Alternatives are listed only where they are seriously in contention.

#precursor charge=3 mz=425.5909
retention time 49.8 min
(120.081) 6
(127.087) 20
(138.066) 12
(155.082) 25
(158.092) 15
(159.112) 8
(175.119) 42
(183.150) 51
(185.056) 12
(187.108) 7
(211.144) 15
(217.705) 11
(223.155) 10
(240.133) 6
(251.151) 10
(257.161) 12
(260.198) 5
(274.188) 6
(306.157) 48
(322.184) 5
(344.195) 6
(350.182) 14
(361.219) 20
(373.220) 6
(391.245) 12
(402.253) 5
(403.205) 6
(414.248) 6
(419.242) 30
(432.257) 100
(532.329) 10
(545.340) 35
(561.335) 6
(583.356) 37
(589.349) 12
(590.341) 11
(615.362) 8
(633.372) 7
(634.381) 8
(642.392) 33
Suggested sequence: PAHILTPIASVR - 99%
Elemental formula: C58H99N17O15
Calculated monoisotopic mass: 1273.7507 Da
Precursor mass error: +0.2 ppm
Intensity explained: 70%
Backbone bonds with an ion: 9 of 11
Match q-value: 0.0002
Residues whose order the peaks leave open: P1-H3
Fragment matches:
158.092  y1-NH3
159.112  internal SV-CO
175.119  y1
183.150  internal PI-CO
187.108  internal SV
211.144  internal PI
223.155  internal HI-CO
251.151  internal HI
257.161  y2-NH3
274.188  y2
306.157  b3
344.195  y3-NH3
361.219  y3
391.245  a4
414.248  y4-H2O
419.242  b4
432.257  y4
532.329  b5
545.340  y5
615.362  b6-H2O
633.372  b6
642.392  y6

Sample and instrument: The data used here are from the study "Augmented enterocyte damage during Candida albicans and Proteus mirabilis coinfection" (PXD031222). The study covers Candida albicans and Proteus mirabilis HI4320. Recorded for this sample: strain: HI4320; medium: KBM cell culture medium; treatment: none (unconditioned medium); time: 5 h. The digestion used trypsin. MS instrument: Q Exactive HF.